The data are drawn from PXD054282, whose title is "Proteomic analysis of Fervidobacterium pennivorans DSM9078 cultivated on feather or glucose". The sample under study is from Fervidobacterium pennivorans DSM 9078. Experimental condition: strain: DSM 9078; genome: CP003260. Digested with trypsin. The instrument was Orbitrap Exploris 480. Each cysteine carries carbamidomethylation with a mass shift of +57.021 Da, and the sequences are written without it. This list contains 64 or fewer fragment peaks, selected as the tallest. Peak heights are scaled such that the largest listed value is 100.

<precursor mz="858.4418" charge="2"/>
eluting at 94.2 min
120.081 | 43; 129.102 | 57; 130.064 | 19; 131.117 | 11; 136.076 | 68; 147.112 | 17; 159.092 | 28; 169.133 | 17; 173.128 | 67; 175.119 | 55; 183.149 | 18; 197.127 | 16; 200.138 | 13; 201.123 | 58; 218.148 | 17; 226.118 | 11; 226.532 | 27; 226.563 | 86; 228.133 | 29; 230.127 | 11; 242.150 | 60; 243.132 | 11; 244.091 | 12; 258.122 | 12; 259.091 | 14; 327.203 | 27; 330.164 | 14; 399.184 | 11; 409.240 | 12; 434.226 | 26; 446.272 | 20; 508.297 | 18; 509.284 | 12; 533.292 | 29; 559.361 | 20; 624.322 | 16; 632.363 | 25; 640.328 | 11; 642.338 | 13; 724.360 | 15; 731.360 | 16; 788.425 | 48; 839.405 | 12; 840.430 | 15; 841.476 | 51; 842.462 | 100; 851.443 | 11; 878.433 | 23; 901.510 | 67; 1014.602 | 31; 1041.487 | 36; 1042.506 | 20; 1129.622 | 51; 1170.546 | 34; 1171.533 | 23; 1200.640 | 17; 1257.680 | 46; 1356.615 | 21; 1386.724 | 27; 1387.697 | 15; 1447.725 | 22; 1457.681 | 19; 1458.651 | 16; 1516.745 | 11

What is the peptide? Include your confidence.
SLEEGADIINDISALR
How sure: confident
Other candidates: nothing close

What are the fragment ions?
y(1) +R (175.12); y(4) +SAL (446.27); y(5) +I (559.36); y(7) +ND (788.43); y(8) +I (901.51); y(9) +I (1014.60); y(10) +D (1129.62); y(12) +GA (1257.68); y(13) +E (1386.72); b(2) +SL (201.12); b(3) +E (330.16); b(10) (1042.51); a(2) (173.13); int GAD (244.09)

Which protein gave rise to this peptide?
Dihydropteroate synthase (Ferpe_0336, H9UAD4), residues 109 to 124.

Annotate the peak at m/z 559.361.
m/z 559.361 is assigned as y(5), that is, the last 5 residues (ISALR), charge 1+.

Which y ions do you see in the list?
y1, y4, y5, y7, y8, y9, y10, y12 and y13.